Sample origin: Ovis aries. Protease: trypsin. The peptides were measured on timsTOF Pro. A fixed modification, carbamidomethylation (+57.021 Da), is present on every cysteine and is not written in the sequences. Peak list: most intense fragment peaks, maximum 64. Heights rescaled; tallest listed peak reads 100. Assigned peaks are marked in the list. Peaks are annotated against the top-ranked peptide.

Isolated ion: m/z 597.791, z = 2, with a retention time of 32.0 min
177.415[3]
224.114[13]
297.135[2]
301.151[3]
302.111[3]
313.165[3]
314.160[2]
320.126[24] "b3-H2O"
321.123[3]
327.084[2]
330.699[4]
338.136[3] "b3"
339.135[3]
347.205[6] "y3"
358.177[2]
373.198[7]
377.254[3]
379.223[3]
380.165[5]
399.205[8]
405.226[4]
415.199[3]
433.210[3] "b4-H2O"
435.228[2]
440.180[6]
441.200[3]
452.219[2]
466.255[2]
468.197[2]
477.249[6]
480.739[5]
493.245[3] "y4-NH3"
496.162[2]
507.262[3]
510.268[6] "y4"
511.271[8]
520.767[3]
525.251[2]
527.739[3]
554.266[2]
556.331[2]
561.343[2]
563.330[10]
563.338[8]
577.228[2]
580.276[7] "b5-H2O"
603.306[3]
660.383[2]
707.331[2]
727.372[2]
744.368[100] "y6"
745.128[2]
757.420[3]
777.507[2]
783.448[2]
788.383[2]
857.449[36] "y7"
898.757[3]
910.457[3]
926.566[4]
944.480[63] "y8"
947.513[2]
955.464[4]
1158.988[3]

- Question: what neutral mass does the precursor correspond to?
  Computed: 1193.567 Da. Method: (m/z − 1.00728) × 2.

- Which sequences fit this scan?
  * SYSIFSYATR 99%

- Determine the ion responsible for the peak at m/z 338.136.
  The annotation at m/z 338.136 is b3, which stands for the first 3 residues (SYS), charge 1+.